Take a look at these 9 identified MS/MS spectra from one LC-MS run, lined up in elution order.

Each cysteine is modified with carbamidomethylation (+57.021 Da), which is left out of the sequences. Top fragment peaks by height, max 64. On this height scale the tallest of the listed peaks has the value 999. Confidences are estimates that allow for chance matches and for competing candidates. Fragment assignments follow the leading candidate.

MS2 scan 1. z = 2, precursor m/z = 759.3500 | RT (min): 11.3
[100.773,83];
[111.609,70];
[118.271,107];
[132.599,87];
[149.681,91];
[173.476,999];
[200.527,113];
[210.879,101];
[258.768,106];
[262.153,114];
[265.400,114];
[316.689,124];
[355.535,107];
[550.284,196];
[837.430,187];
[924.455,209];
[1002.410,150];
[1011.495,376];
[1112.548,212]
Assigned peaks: y5 (550.284), y8 (837.430), y9 (924.455), y10 (1011.495), y11 (1112.548)
Potential peptides:
1) GSSSSTSSSSLSTSQK | good
Calculated monoisotopic mass: 1516.6853 Da
Precursor error: +0.1 ppm
Order taken from the database: G1-S5, S9-L11, S12-K16

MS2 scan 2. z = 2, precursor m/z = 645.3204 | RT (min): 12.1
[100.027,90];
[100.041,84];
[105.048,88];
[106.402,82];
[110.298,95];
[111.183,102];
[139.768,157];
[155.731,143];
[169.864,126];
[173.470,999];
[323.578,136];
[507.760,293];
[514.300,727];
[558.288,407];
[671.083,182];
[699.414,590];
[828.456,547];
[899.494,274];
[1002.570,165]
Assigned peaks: y4 (514.300), y6 (699.414), y7 (828.456), y8 (899.494), y9++ (507.760), y10++ (558.288)
Potential peptides:
1) SSTDAEGKPLER | firm
Calculated monoisotopic mass: 1288.6259 Da
Precursor error: +0.3 ppm
Order taken from the database: G7-K8, P9-R12

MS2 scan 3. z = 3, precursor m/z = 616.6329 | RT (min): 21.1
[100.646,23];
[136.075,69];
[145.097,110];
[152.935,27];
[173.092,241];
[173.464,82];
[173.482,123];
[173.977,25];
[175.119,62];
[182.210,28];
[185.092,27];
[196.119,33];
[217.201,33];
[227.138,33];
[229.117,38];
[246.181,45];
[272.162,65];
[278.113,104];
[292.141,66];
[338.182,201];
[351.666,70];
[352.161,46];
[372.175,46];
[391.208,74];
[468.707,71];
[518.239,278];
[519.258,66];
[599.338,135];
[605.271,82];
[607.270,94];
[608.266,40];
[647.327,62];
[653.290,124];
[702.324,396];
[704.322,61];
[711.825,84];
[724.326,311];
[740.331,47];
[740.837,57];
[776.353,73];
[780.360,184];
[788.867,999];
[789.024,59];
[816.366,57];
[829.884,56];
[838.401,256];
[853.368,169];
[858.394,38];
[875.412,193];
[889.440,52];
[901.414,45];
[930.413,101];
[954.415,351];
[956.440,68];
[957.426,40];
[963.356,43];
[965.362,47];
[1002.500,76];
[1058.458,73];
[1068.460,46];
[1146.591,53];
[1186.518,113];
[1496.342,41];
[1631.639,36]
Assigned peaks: y1 (175.119), y4 (518.239), y5 (605.271), y6 (702.324), y6++ (351.666), y7 (816.366), y9 (930.413), y10 (1058.458), y11 (1186.518), y13++ (711.825), y15++ (788.867), y16++ (838.401), b2 (173.092), b3 (272.162), y15-NH3++ (780.360), y16-NH3++ (829.884), a2 (145.097), PS internal (185.092), PGH internal (292.141), VPGH internal (391.208), PGHVQQ internal (647.327)
Potential peptides:
1) TAVPGHVQQGGNPSPMDR | firm
Calculated monoisotopic mass: 1846.8744 Da
Precursor error: +1.3 ppm
Order taken from the database: T1-A2, P4-G5, H6-V7, P15-D17
Probable second peptide in the scan: YNTEAAEDYR (2+, m/z 616.26): b2 (278.113), y2 (338.182), y5 (653.290), y6 (724.326), y7 (853.368), y8 (954.415), y9 (1068.460)

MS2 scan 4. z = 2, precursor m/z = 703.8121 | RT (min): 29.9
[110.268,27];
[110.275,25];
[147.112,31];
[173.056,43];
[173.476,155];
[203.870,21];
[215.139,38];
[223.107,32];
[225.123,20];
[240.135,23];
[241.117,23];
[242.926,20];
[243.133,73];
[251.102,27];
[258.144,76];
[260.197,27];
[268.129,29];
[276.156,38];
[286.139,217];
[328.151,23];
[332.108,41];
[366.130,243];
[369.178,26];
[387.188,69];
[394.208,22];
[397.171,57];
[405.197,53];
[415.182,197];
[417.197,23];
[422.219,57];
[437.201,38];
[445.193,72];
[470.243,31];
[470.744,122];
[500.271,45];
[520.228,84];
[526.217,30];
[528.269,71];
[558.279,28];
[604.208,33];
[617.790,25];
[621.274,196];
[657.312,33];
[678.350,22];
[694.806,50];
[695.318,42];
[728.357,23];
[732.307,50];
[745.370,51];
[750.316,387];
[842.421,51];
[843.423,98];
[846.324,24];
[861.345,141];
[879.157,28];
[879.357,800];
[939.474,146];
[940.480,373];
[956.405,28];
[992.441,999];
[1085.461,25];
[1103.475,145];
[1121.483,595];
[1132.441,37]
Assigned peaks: y1 (147.112), y2 (276.156), y3 (405.197), y4 (520.228), y5 (621.274), y6 (750.316), y7 (879.357), y8 (992.441), y9 (1121.483), y10++ (617.790), b2 (173.056), b3 (286.139), b4 (415.182), b5 (528.269), b6 (657.312), y3-H2O (387.188), y6-H2O (732.307), y7-H2O (861.345), y9-H2O (1103.475), b3-H2O (268.129), b4-H2O (397.171), a3 (258.144), a5 (500.271), parent-H2O++ (694.806), LE-CO internal (215.139), LE-H2O internal (225.123), LE internal (243.133)
Potential peptides:
1) DGLELEETDEEK | firm
Calculated monoisotopic mass: 1405.6096 Da
Precursor error: -0.0 ppm
Order taken from the database: D1-G2

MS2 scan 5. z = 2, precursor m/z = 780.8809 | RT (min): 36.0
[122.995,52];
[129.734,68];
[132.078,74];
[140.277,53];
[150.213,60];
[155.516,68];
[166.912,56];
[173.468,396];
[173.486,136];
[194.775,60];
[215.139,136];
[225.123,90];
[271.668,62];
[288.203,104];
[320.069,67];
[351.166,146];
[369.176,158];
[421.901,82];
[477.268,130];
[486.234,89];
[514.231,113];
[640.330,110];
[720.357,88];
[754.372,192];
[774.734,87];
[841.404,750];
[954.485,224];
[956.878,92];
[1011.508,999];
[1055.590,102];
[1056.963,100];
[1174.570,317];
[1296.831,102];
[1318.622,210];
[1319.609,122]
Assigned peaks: y4 (477.268), y5 (640.330), y6 (754.372), y7 (841.404), y8 (954.485), y9 (1011.508), y10 (1174.570), y12 (1318.622), b7 (720.357), b2-H2O (225.123), b4-H2O (369.176), a2 (215.139)
Potential peptides:
1) ELGSYGLSNYTQTK | firm
Calculated monoisotopic mass: 1559.7468 Da
Precursor error: +0.3 ppm
Order taken from the database: E1-L2, G3-S4, T11-K14

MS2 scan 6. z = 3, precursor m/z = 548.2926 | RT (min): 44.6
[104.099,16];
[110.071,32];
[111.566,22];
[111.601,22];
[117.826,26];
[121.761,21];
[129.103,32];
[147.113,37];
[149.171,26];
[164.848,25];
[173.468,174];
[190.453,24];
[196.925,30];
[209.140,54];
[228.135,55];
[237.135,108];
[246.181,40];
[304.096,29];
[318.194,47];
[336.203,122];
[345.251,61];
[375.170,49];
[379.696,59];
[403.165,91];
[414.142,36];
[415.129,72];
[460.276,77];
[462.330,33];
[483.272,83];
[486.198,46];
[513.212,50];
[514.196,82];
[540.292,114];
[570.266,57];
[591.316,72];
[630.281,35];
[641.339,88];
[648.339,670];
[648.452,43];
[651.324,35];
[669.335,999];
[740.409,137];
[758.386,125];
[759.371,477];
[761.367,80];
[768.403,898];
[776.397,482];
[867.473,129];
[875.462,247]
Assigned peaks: y1 (147.113), y2 (246.181), y3 (345.251), y4 (460.276), y5 (591.316), y6 (648.339), y7 (776.397), y8 (875.462), b2 (237.135), b3 (336.203), b4 (483.272), b5 (540.292), b6 (669.335), b7 (768.403), b8 (867.473), y1-H2O (129.103), y7-H2O (758.386), y7-NH3 (759.371), y7-H2O++ (379.696), b3-H2O (318.194), b6-H2O (651.324), a2 (209.140), a6 (641.339), a7 (740.409), VQ internal (228.135), GMD internal (304.096), GMDV internal (403.165), imm H (110.071)
Potential peptides:
1) HVVFGEVVQGMDVVK | firm
Calculated monoisotopic mass: 1641.8549 Da
Precursor error: +0.7 ppm
Order taken from the database: H1-V2

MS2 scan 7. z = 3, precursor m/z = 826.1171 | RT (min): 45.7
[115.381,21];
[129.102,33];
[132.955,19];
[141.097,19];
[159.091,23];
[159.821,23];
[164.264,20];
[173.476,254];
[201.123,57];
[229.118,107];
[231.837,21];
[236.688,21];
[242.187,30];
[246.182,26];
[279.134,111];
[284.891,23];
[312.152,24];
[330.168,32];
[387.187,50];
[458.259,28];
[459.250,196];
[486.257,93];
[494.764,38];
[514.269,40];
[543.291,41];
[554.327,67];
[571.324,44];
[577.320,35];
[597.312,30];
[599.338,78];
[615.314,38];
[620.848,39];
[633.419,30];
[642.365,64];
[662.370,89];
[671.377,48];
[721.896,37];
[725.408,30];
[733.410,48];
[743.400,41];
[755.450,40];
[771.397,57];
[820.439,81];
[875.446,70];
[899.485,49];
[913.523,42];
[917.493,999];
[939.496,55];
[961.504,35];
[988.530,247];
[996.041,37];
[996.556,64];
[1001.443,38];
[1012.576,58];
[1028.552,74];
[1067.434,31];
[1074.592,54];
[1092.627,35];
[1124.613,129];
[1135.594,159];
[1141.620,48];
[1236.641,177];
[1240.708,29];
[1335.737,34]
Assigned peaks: y2 (246.182), y5 (577.320), y7 (733.410), y8 (820.439), y9 (917.493), y9++ (459.250), y10 (988.530), y10++ (494.764), y11 (1135.594), y12 (1236.641), y13 (1335.737), y17++ (875.446), y18++ (939.496), y19++ (996.041), y22++ (1124.613), b2 (229.118), b3 (330.168), b4 (387.187), b5 (486.257), b6 (599.338), b10 (1028.552), b11 (1141.620), b11++ (571.324), b12 (1240.708), b12++ (620.848), b13++ (671.377), y1-H2O (129.102), y4-H2O (458.259), y9-H2O (899.485), b3-H2O (312.152), b13-H2O++ (662.370), a2 (201.123), IK internal (242.187), PGM[+15.9949]IV internal (514.269), PGM[+15.9949]IVT internal (615.314)
Potential peptides:
1) VETGVIKPGM[+15.9949]IVTFAPSGVTTEVK | firm
Calculated monoisotopic mass: 2475.3295 Da
Precursor error: +0.0 ppm
Order taken from the database: V1-E2, P8-M10, G18-V19, T20-E22, V23-K24

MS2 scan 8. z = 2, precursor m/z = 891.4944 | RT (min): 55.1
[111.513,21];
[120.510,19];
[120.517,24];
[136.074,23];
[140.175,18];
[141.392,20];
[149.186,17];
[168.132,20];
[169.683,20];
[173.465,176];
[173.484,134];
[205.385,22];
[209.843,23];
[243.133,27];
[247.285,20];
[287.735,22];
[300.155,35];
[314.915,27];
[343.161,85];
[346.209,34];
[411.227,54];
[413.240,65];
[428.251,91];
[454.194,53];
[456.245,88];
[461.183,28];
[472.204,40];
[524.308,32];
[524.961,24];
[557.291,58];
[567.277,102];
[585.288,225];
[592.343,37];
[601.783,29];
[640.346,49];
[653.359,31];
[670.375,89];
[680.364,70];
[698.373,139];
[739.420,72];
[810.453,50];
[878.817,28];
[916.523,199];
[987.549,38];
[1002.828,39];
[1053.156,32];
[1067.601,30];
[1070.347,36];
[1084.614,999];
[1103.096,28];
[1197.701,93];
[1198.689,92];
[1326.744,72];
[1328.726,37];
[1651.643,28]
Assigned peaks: y3 (346.209), y5 (592.343), y8 (916.523), y10 (1084.614), y11 (1197.701), y12 (1326.744), b4 (343.161), b5 (456.245), b6 (585.288), b7 (698.373), y4-NH3 (428.251), b6-H2O (567.277), b7-H2O (680.364), a6 (557.291), a7 (670.375), IE internal (243.133), GIE internal (300.155), LGIE internal (413.240), PAPQVF internal (640.346)
Potential peptides:
1) GDLGIEIPAPQVFVAQK | firm
Calculated monoisotopic mass: 1780.9723 Da
Precursor error: +1.1 ppm
Order taken from the database: G1-G4, P8-A9, P10-V12, F13-V14, A15-K17

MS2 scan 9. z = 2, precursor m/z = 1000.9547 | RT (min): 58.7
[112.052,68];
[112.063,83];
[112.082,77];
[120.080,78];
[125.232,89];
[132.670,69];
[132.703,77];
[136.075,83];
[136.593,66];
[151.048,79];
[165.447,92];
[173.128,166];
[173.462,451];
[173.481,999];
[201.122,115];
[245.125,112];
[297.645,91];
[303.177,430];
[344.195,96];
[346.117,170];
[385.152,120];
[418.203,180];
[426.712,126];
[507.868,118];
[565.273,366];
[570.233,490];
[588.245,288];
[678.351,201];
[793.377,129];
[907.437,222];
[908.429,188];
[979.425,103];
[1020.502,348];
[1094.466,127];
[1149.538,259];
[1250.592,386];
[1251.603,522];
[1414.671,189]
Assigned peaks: y2 (303.177), y3 (418.203), y4 (565.273), y5 (678.351), y6 (793.377), y7 (907.437), y8 (1020.502), y9 (1149.538), y10 (1250.592), b5 (588.245), b9 (1094.466), b3-H2O (385.152), b5-H2O (570.233), CNA internal (346.117), imm F (120.080), imm Y (136.075), y10 isotope (1251.603)
Potential peptides:
1) ELCNAYTELNDIFDQR | firm
Calculated monoisotopic mass: 1999.8946 Da
Precursor error: +0.1 ppm
Order taken from the database: E1-A5, Q15-R16

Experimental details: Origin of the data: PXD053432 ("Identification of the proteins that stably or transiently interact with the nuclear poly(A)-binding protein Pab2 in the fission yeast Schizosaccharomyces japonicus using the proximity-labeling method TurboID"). Sample species: Schizosaccharomyces japonicus. Recorded for this sample: material: vegetative cells; genotype: Pab2-TurboID fusion; treatment: bait: Pab2-TurboID proximity labeling; extract: streptavidin enrichment of biotinylated proteins. Enzyme used for proteolysis: trypsin. Instrument: Orbitrap Fusion (fragmentation by HCD).